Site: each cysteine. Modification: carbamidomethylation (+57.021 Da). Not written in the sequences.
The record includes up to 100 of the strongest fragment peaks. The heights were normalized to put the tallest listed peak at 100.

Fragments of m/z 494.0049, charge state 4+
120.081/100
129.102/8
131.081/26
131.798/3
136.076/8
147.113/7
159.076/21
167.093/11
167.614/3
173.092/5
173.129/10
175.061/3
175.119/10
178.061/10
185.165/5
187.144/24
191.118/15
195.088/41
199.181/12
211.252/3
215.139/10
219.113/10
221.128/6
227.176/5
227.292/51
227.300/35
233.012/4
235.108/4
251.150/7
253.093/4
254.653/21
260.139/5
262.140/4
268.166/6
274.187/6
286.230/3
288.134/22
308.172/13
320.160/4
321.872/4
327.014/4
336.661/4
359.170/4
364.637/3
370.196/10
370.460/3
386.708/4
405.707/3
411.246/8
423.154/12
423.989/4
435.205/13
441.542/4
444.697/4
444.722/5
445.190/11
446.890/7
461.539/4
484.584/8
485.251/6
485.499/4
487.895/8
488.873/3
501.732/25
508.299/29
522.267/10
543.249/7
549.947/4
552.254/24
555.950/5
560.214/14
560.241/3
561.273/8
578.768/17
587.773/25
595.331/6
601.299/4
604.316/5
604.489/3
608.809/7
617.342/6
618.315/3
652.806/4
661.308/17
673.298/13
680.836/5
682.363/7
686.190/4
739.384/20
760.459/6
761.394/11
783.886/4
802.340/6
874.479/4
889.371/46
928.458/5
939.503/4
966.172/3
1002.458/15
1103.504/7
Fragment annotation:
m/z 175.119: y1 +R
m/z 274.187: y2 +V
m/z 411.246: y3 +H
m/z 508.299: y4 +P
m/z 254.653: y4++
m/z 595.331: y5 +S
m/z 682.363: y6 +S
m/z 739.384: y7 +G
m/z 370.196: y7++
m/z 939.503: y9 +SL
m/z 601.299: y11++ +DF
m/z 446.890: y12+++ +H
m/z 484.584: y13+++ +I
m/z 783.886: y14++ +D
m/z 555.950: y15+++ +V
m/z 195.088: b2 +GH
m/z 308.172: b3 +I
m/z 522.267: b5 +VD
m/z 386.708: b7++ +IH
m/z 561.273: b10++ +DFS
m/z 617.342: b6-H2O
m/z 608.809: b11-H2O++
m/z 680.836: b13-H2O++
m/z 167.093: a2
m/z 120.081: imm(F)
Proposed peptide: GHIVDIHDFSLGSSPHVR
Confidence: very high, 99%
PTMs: none
Chemical formula: C87H133N27O26
Calculated monoisotopic mass: 1971.9915 Da
Precursor mass error: -0.5 ppm
Explained intensity: 33%
Bonds covered: 15 of 17
Protein: CD109 antigen (CD109, Q6YHK3)
Residues: 670-687
Precursor neutral mass: 1971.990 Da

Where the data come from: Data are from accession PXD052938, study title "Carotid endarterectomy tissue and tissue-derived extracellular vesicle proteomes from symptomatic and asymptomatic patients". Derived from Homo sapiens. Digestion enzyme: trypsin. Tandem mass spectra were obtained on Orbitrap Exploris 480 by means of HCD fragmentation.